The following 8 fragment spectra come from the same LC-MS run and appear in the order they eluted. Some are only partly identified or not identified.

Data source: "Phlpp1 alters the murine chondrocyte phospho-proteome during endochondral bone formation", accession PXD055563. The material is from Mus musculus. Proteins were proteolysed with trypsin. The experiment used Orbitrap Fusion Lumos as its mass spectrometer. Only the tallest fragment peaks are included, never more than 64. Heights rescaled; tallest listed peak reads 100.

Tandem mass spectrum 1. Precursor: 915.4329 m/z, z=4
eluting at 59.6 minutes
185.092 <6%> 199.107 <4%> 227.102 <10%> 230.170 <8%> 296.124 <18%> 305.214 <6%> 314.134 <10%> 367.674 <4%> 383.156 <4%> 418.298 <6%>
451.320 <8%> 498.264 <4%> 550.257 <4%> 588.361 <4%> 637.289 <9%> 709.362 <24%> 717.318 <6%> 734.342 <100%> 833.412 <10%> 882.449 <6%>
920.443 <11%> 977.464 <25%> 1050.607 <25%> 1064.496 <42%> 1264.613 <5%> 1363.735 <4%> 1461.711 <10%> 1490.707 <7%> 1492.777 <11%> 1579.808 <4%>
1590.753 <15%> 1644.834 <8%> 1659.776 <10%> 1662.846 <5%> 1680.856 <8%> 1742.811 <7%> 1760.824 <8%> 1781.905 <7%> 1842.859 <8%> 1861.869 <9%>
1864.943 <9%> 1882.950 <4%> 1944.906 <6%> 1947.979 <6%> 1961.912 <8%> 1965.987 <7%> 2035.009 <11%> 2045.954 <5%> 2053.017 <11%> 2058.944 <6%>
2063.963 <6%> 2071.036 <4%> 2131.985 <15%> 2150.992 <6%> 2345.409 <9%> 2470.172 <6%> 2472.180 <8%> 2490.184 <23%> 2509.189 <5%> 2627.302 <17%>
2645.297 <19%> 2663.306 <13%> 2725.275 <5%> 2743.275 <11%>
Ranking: {"(tmtpro)-EDK(tmtpro)S(ph)PSEESTTTTSPESISGSVPSSGSSGR": 0.90, "(tmtpro)-EDK(tmtpro)SPS(ph)EESTTTTSPESISGSVPSSGSSGR": 0.10}
The fragments leave the site open.
Modified residues: a TMTpro tag on the N-terminus, a TMTpro tag on K3 and phosphorylation on S4; Chemical formula: C133[13C]14H243N36[15N]4O65P; Backbone bonds with an ion: 12 of 29; Precursor neutral mass: 3657.702 Da
Labelled peaks, assuming the first:
185.092 <6%> [int PS] 199.107 <4%> [int PE-CO] 227.102 <10%> [int PE] 230.170 <8%> [n/a] 296.124 <18%> [int PSE-H2O] 305.214 <6%> [whole tag] 314.134 <10%> [int PSE] 367.674 <4%> [y8²⁺] 383.156 <4%> [n/a] 418.298 <6%> [n/a]
451.320 <8%> [n/a] 498.264 <4%> [n/a] 550.257 <4%> [y6] 588.361 <4%> [n/a] 637.289 <9%> [y7] 709.362 <24%> [n/a] 717.318 <6%> [y8-NH3] 734.342 <100%> [y8] 833.412 <10%> [y9] 882.449 <6%> [n/a]
920.443 <11%> [y10] 977.464 <25%> [y11] 1050.607 <25%> [b4-H3PO4] 1064.496 <42%> [y12] 1264.613 <5%> [y14] 1363.735 <4%> [b7-H3PO4] 1461.711 <10%> [b7] 1490.707 <7%> [y16] 1492.777 <11%> [b8-H3PO4] 1579.808 <4%> [b9-H3PO4]
1590.753 <15%> [b8] 1644.834 <8%> [n/a] 1659.776 <10%> [b9-H2O] 1662.846 <5%> [n/a] 1680.856 <8%> [b10-H3PO4] 1742.811 <7%> [b29²⁺] 1760.824 <8%> [b10-H2O] 1781.905 <7%> [b11-H3PO4] 1842.859 <8%> [n/a] 1861.869 <9%> [b11-H2O]
1864.943 <9%> [n/a] 1882.950 <4%> [b12-H3PO4] 1944.906 <6%> [n/a] 1947.979 <6%> [n/a] 1961.912 <8%> [n/a] 1965.987 <7%> [n/a] 2035.009 <11%> [n/a] 2045.954 <5%> [n/a] 2053.017 <11%> [n/a] 2058.944 <6%> [n/a]
2063.963 <6%> [b13-H2O] 2071.036 <4%> [b14-H3PO4] 2131.985 <15%> [n/a] 2150.992 <6%> [b14-H2O] 2345.409 <9%> [n/a] 2470.172 <6%> [n/a] 2472.180 <8%> [n/a] 2490.184 <23%> [n/a] 2509.189 <5%> [n/a] 2627.302 <17%> [n/a]
2645.297 <19%> [n/a] 2663.306 <13%> [n/a] 2725.275 <5%> [n/a] 2743.275 <11%> [n/a]

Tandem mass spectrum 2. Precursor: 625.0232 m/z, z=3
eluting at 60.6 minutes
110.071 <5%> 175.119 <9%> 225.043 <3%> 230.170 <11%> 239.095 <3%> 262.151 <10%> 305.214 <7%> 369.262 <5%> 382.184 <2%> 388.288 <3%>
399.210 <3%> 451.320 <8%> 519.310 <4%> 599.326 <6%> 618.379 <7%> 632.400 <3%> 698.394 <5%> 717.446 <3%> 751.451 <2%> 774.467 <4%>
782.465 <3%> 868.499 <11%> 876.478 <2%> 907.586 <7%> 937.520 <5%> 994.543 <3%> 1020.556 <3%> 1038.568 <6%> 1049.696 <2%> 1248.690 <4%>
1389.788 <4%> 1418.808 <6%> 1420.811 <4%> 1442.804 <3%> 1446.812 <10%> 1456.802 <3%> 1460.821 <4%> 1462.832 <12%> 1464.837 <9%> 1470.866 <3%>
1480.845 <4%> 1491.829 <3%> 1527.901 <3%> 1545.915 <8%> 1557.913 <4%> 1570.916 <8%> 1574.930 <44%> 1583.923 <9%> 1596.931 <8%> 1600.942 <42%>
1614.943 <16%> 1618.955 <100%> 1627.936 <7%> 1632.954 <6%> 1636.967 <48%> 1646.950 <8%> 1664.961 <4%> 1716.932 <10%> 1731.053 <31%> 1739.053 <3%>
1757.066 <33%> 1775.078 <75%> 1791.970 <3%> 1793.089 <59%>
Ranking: {"(tmtpro)-K(tmtpro)TS(ph)GLVSLHSR": 0.95, "(tmtpro)-K(tmtpro)T(ph)SGLVSLHSR": 0.05}
The fragments leave the site open.
Modified residues: a TMTpro tag on the N-terminus, a TMTpro tag on K1 and phosphorylation on S3; Chemical formula: C66[13C]14H140N19[15N]4O25P; Backbone bonds with an ion: 7 of 10; Precursor neutral mass: 1872.048 Da
Labelled peaks, assuming the first:
110.071 <5%> [H immonium] 175.119 <9%> [y1] 225.043 <3%> [n/a] 230.170 <11%> [n/a] 239.095 <3%> [n/a] 262.151 <10%> [y2] 305.214 <7%> [whole tag] 369.262 <5%> [b1²⁺] 382.184 <2%> [y3-NH3] 388.288 <3%> [n/a]
399.210 <3%> [y3] 451.320 <8%> [n/a] 519.310 <4%> [n/a] 599.326 <6%> [y5] 618.379 <7%> [n/a] 632.400 <3%> [b7-H3PO4²⁺] 698.394 <5%> [y6] 717.446 <3%> [n/a] 751.451 <2%> [n/a] 774.467 <4%> [n/a]
782.465 <3%> [n/a] 868.499 <11%> [y8] 876.478 <2%> [n/a] 907.586 <7%> [b3-H3PO4] 937.520 <5%> [y9-H3PO4] 994.543 <3%> [n/a] 1020.556 <3%> [n/a] 1038.568 <6%> [y10-H3PO4] 1049.696 <2%> [n/a] 1248.690 <4%> [n/a]
1389.788 <4%> [n/a] 1418.808 <6%> [n/a] 1420.811 <4%> [n/a] 1442.804 <3%> [n/a] 1446.812 <10%> [n/a] 1456.802 <3%> [n/a] 1460.821 <4%> [n/a] 1462.832 <12%> [n/a] 1464.837 <9%> [n/a] 1470.866 <3%> [n/a]
1480.845 <4%> [n/a] 1491.829 <3%> [n/a] 1527.901 <3%> [n/a] 1545.915 <8%> [n/a] 1557.913 <4%> [n/a] 1570.916 <8%> [n/a] 1574.930 <44%> [n/a] 1583.923 <9%> [n/a] 1596.931 <8%> [n/a] 1600.942 <42%> [n/a]
1614.943 <16%> [n/a] 1618.955 <100%> [n/a] 1627.936 <7%> [n/a] 1632.954 <6%> [n/a] 1636.967 <48%> [n/a] 1646.950 <8%> [n/a] 1664.961 <4%> [n/a] 1716.932 <10%> [n/a] 1731.053 <31%> [n/a] 1739.053 <3%> [n/a]
1757.066 <33%> [n/a] 1775.078 <75%> [n/a] 1791.970 <3%> [n/a] 1793.089 <59%> [n/a]

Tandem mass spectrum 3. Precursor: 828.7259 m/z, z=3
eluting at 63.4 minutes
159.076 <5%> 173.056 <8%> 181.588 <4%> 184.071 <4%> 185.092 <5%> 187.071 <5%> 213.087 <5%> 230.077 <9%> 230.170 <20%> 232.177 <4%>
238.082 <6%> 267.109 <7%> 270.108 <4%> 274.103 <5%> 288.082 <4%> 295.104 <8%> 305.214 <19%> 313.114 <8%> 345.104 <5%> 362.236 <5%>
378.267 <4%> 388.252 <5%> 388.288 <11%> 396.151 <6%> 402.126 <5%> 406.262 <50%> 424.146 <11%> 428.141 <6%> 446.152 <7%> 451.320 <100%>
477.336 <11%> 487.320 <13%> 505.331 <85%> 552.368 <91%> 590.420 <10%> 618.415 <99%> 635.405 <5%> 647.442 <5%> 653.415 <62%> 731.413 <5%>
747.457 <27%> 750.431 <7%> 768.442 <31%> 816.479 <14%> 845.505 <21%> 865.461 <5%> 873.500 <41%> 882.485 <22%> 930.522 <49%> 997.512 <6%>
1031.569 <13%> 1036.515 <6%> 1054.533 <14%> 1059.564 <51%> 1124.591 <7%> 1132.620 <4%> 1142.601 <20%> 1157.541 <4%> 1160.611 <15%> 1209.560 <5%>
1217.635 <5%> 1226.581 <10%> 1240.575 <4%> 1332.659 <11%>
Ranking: {"(tmtpro)-TVLES(ph)GGETGDGDNDTTK(tmtpro)": 0.99}
Modified residues: a TMTpro tag on the N-terminus, phosphorylation on S5 and a TMTpro tag on K18; Chemical formula: C86[13C]14H165N22[15N]4O44P; Backbone bonds with an ion: 13 of 17; Precursor neutral mass: 2483.156 Da
Labelled peaks:
159.076 <5%> [int TG] 173.056 <8%> [int GD] 181.588 <4%> [n/a] 184.071 <4%> [n/a] 185.092 <5%> [n/a] 187.071 <5%> [int GE] 213.087 <5%> [n/a] 230.077 <9%> [int DN] 230.170 <20%> [n/a] 232.177 <4%> [n/a]
238.082 <6%> [n/a] 267.109 <7%> [n/a] 270.108 <4%> [n/a] 274.103 <5%> [int TGD] 288.082 <4%> [int DGD] 295.104 <8%> [n/a] 305.214 <19%> [whole tag] 313.114 <8%> [n/a] 345.104 <5%> [int DND] 362.236 <5%> [n/a]
378.267 <4%> [a1] 388.252 <5%> [n/a] 388.288 <11%> [n/a] 396.151 <6%> [n/a] 402.126 <5%> [int DGDN] 406.262 <50%> [b1] 424.146 <11%> [n/a] 428.141 <6%> [n/a] 446.152 <7%> [int DNDT] 451.320 <100%> [y1]
477.336 <11%> [a2] 487.320 <13%> [b2-H2O] 505.331 <85%> [b2] 552.368 <91%> [y2] 590.420 <10%> [a3] 618.415 <99%> [b3] 635.405 <5%> [y3-H2O] 647.442 <5%> [n/a] 653.415 <62%> [y3] 731.413 <5%> [n/a]
747.457 <27%> [b4] 750.431 <7%> [y4-H2O] 768.442 <31%> [y4] 816.479 <14%> [b5-H3PO4] 845.505 <21%> [n/a] 865.461 <5%> [y5-NH3] 873.500 <41%> [b6-H3PO4] 882.485 <22%> [y5] 930.522 <49%> [b7-H3PO4] 997.512 <6%> [y6]
1031.569 <13%> [n/a] 1036.515 <6%> [y7-H2O] 1054.533 <14%> [y7] 1059.564 <51%> [b8-H3PO4] 1124.591 <7%> [n/a] 1132.620 <4%> [n/a] 1142.601 <20%> [n/a] 1157.541 <4%> [b8] 1160.611 <15%> [b9-H3PO4] 1209.560 <5%> [y9-NH3]
1217.635 <5%> [b10-H3PO4] 1226.581 <10%> [y9] 1240.575 <4%> [b9-H2O] 1332.659 <11%> [b11-H3PO4]

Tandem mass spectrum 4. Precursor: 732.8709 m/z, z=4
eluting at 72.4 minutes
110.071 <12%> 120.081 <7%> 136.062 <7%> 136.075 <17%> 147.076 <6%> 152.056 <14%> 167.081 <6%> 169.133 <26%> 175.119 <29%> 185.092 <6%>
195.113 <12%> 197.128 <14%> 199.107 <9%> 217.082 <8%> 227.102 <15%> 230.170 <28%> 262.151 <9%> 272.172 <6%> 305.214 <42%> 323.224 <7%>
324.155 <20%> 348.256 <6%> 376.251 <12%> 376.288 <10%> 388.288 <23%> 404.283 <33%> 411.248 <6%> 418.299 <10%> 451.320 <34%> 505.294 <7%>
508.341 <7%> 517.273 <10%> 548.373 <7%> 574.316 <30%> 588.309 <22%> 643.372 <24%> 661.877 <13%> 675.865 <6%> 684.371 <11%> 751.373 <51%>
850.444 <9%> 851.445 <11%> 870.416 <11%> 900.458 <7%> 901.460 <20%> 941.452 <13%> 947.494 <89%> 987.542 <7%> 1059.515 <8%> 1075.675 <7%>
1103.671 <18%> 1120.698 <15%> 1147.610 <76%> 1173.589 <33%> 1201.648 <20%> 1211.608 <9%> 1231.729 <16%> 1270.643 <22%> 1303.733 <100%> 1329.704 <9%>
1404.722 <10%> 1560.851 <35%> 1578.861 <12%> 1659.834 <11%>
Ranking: {"(tmtpro)-AES(ph)PK(tmtpro)QVDDPPEPVYANVER": 0.99}
Modified residues: a TMTpro tag on the N-terminus, phosphorylation on S3 and a TMTpro tag on K5; Chemical formula: C113[13C]14H201N28[15N]4O44P; Backbone bonds with an ion: 12 of 19; Precursor neutral mass: 2927.454 Da
Labelled peaks:
110.071 <12%> [n/a] 120.081 <7%> [n/a] 136.062 <7%> [n/a] 136.075 <17%> [Y immonium] 147.076 <6%> [n/a] 152.056 <14%> [n/a] 167.081 <6%> [n/a] 169.133 <26%> [n/a] 175.119 <29%> [y1] 185.092 <6%> [n/a]
195.113 <12%> [n/a] 197.128 <14%> [n/a] 199.107 <9%> [n/a] 217.082 <8%> [n/a] 227.102 <15%> [n/a] 230.170 <28%> [n/a] 262.151 <9%> [n/a] 272.172 <6%> [n/a] 305.214 <42%> [whole tag] 323.224 <7%> [n/a]
324.155 <20%> [int PPE] 348.256 <6%> [a1] 376.251 <12%> [b1] 376.288 <10%> [n/a] 388.288 <23%> [n/a] 404.283 <33%> [n/a] 411.248 <6%> [n/a] 418.299 <10%> [n/a] 451.320 <34%> [n/a] 505.294 <7%> [b2]
508.341 <7%> [n/a] 517.273 <10%> [y4] 548.373 <7%> [n/a] 574.316 <30%> [b3-H3PO4] 588.309 <22%> [y5] 643.372 <24%> [n/a] 661.877 <13%> [n/a] 675.865 <6%> [n/a] 684.371 <11%> [n/a] 751.373 <51%> [y6]
850.444 <9%> [y7] 851.445 <11%> [n/a] 870.416 <11%> [n/a] 900.458 <7%> [n/a] 901.460 <20%> [n/a] 941.452 <13%> [n/a] 947.494 <89%> [y8] 987.542 <7%> [int PK(tmtpro)QVDD] 1059.515 <8%> [y9-NH3] 1075.675 <7%> [n/a]
1103.671 <18%> [b5-H3PO4] 1120.698 <15%> [n/a] 1147.610 <76%> [n/a] 1173.589 <33%> [y10] 1201.648 <20%> [b5] 1211.608 <9%> [n/a] 1231.729 <16%> [b6-H3PO4] 1270.643 <22%> [y11] 1303.733 <100%> [n/a] 1329.704 <9%> [b6]
1404.722 <10%> [n/a] 1560.851 <35%> [b9-H3PO4] 1578.861 <12%> [n/a] 1659.834 <11%> [n/a]

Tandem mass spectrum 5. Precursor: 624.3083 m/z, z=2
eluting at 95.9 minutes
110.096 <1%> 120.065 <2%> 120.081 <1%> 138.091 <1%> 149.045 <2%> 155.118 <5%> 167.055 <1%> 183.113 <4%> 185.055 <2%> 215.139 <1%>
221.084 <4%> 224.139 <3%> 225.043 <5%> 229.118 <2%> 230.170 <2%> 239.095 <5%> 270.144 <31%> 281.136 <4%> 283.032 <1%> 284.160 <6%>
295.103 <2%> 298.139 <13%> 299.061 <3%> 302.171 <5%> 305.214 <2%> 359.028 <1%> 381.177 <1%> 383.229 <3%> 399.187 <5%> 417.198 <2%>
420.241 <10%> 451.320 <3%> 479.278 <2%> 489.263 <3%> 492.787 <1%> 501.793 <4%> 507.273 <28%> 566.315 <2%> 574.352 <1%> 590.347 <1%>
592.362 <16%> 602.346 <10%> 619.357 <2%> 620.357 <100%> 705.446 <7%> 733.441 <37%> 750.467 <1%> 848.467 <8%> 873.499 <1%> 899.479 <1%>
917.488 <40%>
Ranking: {"(tmtpro)-DSLIDS(ph)LT": 0.98}
Modified residues: a TMTpro tag on the N-terminus and phosphorylation on S6; Chemical formula: C44[13C]7H88N9[15N]2O22P; Backbone bonds with an ion: 6 of 7; Precursor neutral mass: 1246.602 Da
Labelled peaks:
110.096 <1%> [n/a] 120.065 <2%> [y1] 120.081 <1%> [n/a] 138.091 <1%> [n/a] 149.045 <2%> [n/a] 155.118 <5%> [n/a] 167.055 <1%> [n/a] 183.113 <4%> [n/a] 185.055 <2%> [n/a] 215.139 <1%> [y2-H2O]
221.084 <4%> [n/a] 224.139 <3%> [n/a] 225.043 <5%> [n/a] 229.118 <2%> [int ID] 230.170 <2%> [n/a] 239.095 <5%> [n/a] 270.144 <31%> [n/a] 281.136 <4%> [n/a] 283.032 <1%> [int DS(ph)] 284.160 <6%> [n/a]
295.103 <2%> [n/a] 298.139 <13%> [n/a] 299.061 <3%> [n/a] 302.171 <5%> [y3-H3PO4] 305.214 <2%> [whole tag] 359.028 <1%> [n/a] 381.177 <1%> [n/a] 383.229 <3%> [n/a] 399.187 <5%> [n/a] 417.198 <2%> [y4-H3PO4]
420.241 <10%> [b1] 451.320 <3%> [n/a] 479.278 <2%> [a2] 489.263 <3%> [b2-H2O] 492.787 <1%> [n/a] 501.793 <4%> [n/a] 507.273 <28%> [b2] 566.315 <2%> [n/a] 574.352 <1%> [n/a] 590.347 <1%> [n/a]
592.362 <16%> [a3] 602.346 <10%> [b3-H2O] 619.357 <2%> [n/a] 620.357 <100%> [b3] 705.446 <7%> [a4] 733.441 <37%> [b4] 750.467 <1%> [n/a] 848.467 <8%> [b5] 873.499 <1%> [n/a] 899.479 <1%> [n/a]
917.488 <40%> [b6-H3PO4]

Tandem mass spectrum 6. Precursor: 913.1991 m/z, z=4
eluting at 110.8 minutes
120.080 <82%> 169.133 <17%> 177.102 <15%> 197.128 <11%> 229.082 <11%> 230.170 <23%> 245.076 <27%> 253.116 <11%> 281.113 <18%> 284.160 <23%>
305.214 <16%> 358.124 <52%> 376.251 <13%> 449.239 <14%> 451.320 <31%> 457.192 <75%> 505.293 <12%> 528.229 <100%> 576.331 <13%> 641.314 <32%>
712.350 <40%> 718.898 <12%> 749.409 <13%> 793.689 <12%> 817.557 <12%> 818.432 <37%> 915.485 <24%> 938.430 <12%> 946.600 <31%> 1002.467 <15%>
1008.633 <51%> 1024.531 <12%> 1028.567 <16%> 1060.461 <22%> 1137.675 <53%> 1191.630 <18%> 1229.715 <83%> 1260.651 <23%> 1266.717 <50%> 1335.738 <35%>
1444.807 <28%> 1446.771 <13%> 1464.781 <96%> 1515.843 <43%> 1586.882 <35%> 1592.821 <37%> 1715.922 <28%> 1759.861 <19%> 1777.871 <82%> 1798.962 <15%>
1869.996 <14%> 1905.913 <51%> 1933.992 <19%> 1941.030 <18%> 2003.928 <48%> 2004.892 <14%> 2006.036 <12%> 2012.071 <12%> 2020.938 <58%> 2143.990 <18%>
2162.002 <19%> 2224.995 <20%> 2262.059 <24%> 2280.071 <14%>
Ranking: {"(ac)-ADEVALALQAAGS(ph)PSAAAAM(ox)EAASQPADEPLRK(tmtpro)": 0.75, "(ac)-ADEVALALQAAGSPS(ph)AAAAM(ox)EAASQPADEPLRK(tmtpro)": 0.20}
The fragments leave the site open.
Precursor neutral mass: 3648.767 Da
Labelled peaks, assuming the first:
120.080 <82%> [n/a] 169.133 <17%> [n/a] 177.102 <15%> [n/a] 197.128 <11%> [n/a] 229.082 <11%> [b2] 230.170 <23%> [n/a] 245.076 <27%> [n/a] 253.116 <11%> [n/a] 281.113 <18%> [n/a] 284.160 <23%> [n/a]
305.214 <16%> [whole tag] 358.124 <52%> [b3] 376.251 <13%> [n/a] 449.239 <14%> [n/a] 451.320 <31%> [y1] 457.192 <75%> [b4] 505.293 <12%> [n/a] 528.229 <100%> [b5] 576.331 <13%> [n/a] 641.314 <32%> [b6]
712.350 <40%> [b7] 718.898 <12%> [n/a] 749.409 <13%> [n/a] 793.689 <12%> [n/a] 817.557 <12%> [y4] 818.432 <37%> [n/a] 915.485 <24%> [n/a] 938.430 <12%> [n/a] 946.600 <31%> [y5] 1002.467 <15%> [n/a]
1008.633 <51%> [n/a] 1024.531 <12%> [b10] 1028.567 <16%> [n/a] 1060.461 <22%> [n/a] 1137.675 <53%> [n/a] 1191.630 <18%> [n/a] 1229.715 <83%> [y8] 1260.651 <23%> [n/a] 1266.717 <50%> [n/a] 1335.738 <35%> [n/a]
1444.807 <28%> [y10] 1446.771 <13%> [n/a] 1464.781 <96%> [n/a] 1515.843 <43%> [y11] 1586.882 <35%> [y12] 1592.821 <37%> [n/a] 1715.922 <28%> [y13] 1759.861 <19%> [y32-H2O²⁺] 1777.871 <82%> [n/a] 1798.962 <15%> [y14-CH4SO]
1869.996 <14%> [y15-CH4SO] 1905.913 <51%> [n/a] 1933.992 <19%> [y15] 1941.030 <18%> [y16-CH4SO] 2003.928 <48%> [n/a] 2004.892 <14%> [n/a] 2006.036 <12%> [n/a] 2012.071 <12%> [y17-CH4SO] 2020.938 <58%> [n/a] 2143.990 <18%> [n/a]
2162.002 <19%> [n/a] 2224.995 <20%> [n/a] 2262.059 <24%> [n/a] 2280.071 <14%> [n/a]

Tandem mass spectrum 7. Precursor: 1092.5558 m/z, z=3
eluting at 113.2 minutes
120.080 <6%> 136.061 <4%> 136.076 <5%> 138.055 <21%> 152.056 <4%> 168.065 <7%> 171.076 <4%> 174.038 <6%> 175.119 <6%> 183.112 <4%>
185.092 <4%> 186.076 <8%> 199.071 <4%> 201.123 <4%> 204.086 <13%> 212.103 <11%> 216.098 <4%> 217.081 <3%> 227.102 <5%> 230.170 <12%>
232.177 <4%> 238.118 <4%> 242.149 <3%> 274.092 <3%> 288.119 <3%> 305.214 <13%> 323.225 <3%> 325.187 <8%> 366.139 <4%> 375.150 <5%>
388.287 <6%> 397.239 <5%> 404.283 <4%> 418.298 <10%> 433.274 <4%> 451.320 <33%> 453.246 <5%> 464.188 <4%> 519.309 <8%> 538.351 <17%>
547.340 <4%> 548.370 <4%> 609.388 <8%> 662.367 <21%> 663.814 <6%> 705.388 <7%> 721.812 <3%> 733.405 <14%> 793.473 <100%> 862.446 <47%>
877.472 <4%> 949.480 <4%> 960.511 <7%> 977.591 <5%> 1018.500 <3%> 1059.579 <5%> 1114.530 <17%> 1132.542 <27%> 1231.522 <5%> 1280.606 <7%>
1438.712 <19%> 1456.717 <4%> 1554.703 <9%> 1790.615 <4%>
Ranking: {"(tmtpro)-LEDAESS(ph)NPNLQSLLSTDALPSASK(tmtpro)": 0.95}
Modified residues: a TMTpro tag on the N-terminus, phosphorylation on S7 and a TMTpro tag on K25; Chemical formula: C124[13C]14H230N31[15N]4O53P; Backbone bonds with an ion: 12 of 24; Precursor neutral mass: 3274.646 Da
Labelled peaks:
120.080 <6%> [n/a] 136.061 <4%> [n/a] 136.076 <5%> [n/a] 138.055 <21%> [n/a] 152.056 <4%> [n/a] 168.065 <7%> [n/a] 171.076 <4%> [n/a] 174.038 <6%> [n/a] 175.119 <6%> [n/a] 183.112 <4%> [int SL-H2O]
185.092 <4%> [int PS] 186.076 <8%> [n/a] 199.071 <4%> [int ES-H2O] 201.123 <4%> [int SL] 204.086 <13%> [n/a] 212.103 <11%> [int NP] 216.098 <4%> [int QS] 217.081 <3%> [int ES] 227.102 <5%> [n/a] 230.170 <12%> [n/a]
232.177 <4%> [n/a] 238.118 <4%> [n/a] 242.149 <3%> [int LQ] 274.092 <3%> [n/a] 288.119 <3%> [int AES] 305.214 <13%> [whole tag] 323.225 <3%> [n/a] 325.187 <8%> [int PNL] 366.139 <4%> [n/a] 375.150 <5%> [int STDA]
388.287 <6%> [n/a] 397.239 <5%> [y5²⁺] 404.283 <4%> [n/a] 418.298 <10%> [b1] 433.274 <4%> [n/a] 451.320 <33%> [y1] 453.246 <5%> [int PNLQ] 464.188 <4%> [n/a] 519.309 <8%> [n/a] 538.351 <17%> [y2]
547.340 <4%> [b2] 548.370 <4%> [n/a] 609.388 <8%> [y3] 662.367 <21%> [b3] 663.814 <6%> [n/a] 705.388 <7%> [n/a] 721.812 <3%> [n/a] 733.405 <14%> [b4] 793.473 <100%> [y5] 862.446 <47%> [b5]
877.472 <4%> [n/a] 949.480 <4%> [b6] 960.511 <7%> [n/a] 977.591 <5%> [y7] 1018.500 <3%> [b7-H3PO4] 1059.579 <5%> [n/a] 1114.530 <17%> [n/a] 1132.542 <27%> [b8-H3PO4] 1231.522 <5%> [n/a] 1280.606 <7%> [n/a]
1438.712 <19%> [n/a] 1456.717 <4%> [b11-H3PO4] 1554.703 <9%> [b11] 1790.615 <4%> [n/a]

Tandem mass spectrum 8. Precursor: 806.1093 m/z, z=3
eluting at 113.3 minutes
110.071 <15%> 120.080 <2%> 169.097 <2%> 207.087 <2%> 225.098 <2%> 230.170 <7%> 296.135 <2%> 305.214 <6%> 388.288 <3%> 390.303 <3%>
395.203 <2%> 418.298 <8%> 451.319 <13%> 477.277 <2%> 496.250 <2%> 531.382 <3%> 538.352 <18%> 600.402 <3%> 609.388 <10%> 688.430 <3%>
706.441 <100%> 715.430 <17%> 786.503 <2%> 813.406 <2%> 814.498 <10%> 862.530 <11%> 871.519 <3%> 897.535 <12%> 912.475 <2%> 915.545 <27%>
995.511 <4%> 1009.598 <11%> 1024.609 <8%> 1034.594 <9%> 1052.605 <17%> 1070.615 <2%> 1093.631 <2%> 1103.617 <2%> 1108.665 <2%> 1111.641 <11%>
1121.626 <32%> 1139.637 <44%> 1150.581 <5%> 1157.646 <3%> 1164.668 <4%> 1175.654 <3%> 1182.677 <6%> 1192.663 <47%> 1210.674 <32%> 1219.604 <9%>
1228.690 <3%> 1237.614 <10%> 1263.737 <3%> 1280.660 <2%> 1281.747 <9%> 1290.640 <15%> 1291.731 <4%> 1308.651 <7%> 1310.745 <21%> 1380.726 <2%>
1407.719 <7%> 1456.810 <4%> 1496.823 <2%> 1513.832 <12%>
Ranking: {"(tmtpro)-ILS(ph)DVTHSAVFGVPASK(tmtpro)": 0.99}
Modified residues: a TMTpro tag on the N-terminus, phosphorylation on S3 and a TMTpro tag on K17; Chemical formula: C94[13C]14H177N22[15N]4O33P; Backbone bonds with an ion: 13 of 16; Precursor neutral mass: 2415.306 Da
Labelled peaks:
110.071 <15%> [H immonium] 120.080 <2%> [F immonium] 169.097 <2%> [int PA] 207.087 <2%> [int HS-H2O] 225.098 <2%> [int HS] 230.170 <7%> [n/a] 296.135 <2%> [int HSA] 305.214 <6%> [whole tag] 388.288 <3%> [n/a] 390.303 <3%> [a1]
395.203 <2%> [int HSAV] 418.298 <8%> [b1] 451.319 <13%> [y1] 477.277 <2%> [n/a] 496.250 <2%> [n/a] 531.382 <3%> [b2] 538.352 <18%> [y2] 600.402 <3%> [b3-H3PO4] 609.388 <10%> [y3] 688.430 <3%> [y4-H2O]
706.441 <100%> [y4] 715.430 <17%> [b4-H3PO4] 786.503 <2%> [n/a] 813.406 <2%> [b4] 814.498 <10%> [b5-H3PO4] 862.530 <11%> [y6] 871.519 <3%> [n/a] 897.535 <12%> [n/a] 912.475 <2%> [b5] 915.545 <27%> [b6-H3PO4]
995.511 <4%> [b6-H2O] 1009.598 <11%> [y7] 1024.609 <8%> [n/a] 1034.594 <9%> [n/a] 1052.605 <17%> [b7-H3PO4] 1070.615 <2%> [n/a] 1093.631 <2%> [n/a] 1103.617 <2%> [n/a] 1108.665 <2%> [y8] 1111.641 <11%> [n/a]
1121.626 <32%> [n/a] 1139.637 <44%> [b8-H3PO4] 1150.581 <5%> [b7] 1157.646 <3%> [n/a] 1164.668 <4%> [n/a] 1175.654 <3%> [n/a] 1182.677 <6%> [n/a] 1192.663 <47%> [n/a] 1210.674 <32%> [b9-H3PO4] 1219.604 <9%> [b8-H2O]
1228.690 <3%> [n/a] 1237.614 <10%> [b8] 1263.737 <3%> [n/a] 1280.660 <2%> [a9] 1281.747 <9%> [n/a] 1290.640 <15%> [b9-H2O] 1291.731 <4%> [n/a] 1308.651 <7%> [b9] 1310.745 <21%> [n/a] 1380.726 <2%> [n/a]
1407.719 <7%> [b10] 1456.810 <4%> [b11-H3PO4] 1496.823 <2%> [n/a] 1513.832 <12%> [b12-H3PO4]